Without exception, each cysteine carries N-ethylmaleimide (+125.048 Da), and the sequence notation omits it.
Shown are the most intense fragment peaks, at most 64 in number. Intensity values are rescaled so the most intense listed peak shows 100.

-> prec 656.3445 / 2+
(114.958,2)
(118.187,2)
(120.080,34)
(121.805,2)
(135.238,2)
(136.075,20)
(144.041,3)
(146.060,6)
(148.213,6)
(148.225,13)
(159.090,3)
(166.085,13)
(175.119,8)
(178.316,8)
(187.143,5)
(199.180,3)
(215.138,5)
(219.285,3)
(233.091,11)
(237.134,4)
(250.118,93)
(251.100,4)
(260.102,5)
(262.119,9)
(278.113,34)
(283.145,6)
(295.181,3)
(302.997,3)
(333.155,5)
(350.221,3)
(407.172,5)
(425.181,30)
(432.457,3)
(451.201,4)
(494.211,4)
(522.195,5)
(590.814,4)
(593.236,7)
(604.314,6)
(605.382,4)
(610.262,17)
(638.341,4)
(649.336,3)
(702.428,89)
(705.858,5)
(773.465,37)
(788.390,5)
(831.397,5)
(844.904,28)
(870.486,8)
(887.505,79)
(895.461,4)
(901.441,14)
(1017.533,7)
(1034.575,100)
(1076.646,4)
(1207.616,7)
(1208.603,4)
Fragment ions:
mz,ion
175.119,y(1) +R
605.382,y(5)
702.428,y(6) +P
773.465,y(7) +A
887.505,y(8) +N
1034.575,y(9) +F
278.113,b(2) +NY
425.181,b(3) +F
610.262,b(5) +NA
870.486,y(8)-NH3
590.814,y(10)-NH3++
260.102,b(2)-H2O
407.172,b(3)-H2O
522.195,b(4)-NH3
593.236,b(5)-NH3
250.118,a(2)
262.119,FN internal
333.155,FNA internal
120.080,immonium F
136.075,immonium Y
Candidate sequences:
1. NYFNAPAFLVR, 99%
Mods: none | Mass error: -2.1 ppm | Intensity explained: 73% | Bonds covered: 6 of 10 | Precursor neutral mass: 1310.674 Da | Residues whose order the peaks leave open: N1-Y2, A7-V10

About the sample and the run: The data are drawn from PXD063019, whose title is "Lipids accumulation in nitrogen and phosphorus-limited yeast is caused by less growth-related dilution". The study's record names Yarrowia lipolytica and Rhodotorula toruloides. Conditions of this sample: strain: IFO0880; material: cells; method: label-free data-dependent acquisition, Orbitrap Fusion Lumos. Protease for the digest: trypsin. Fragmentation technique: HCD.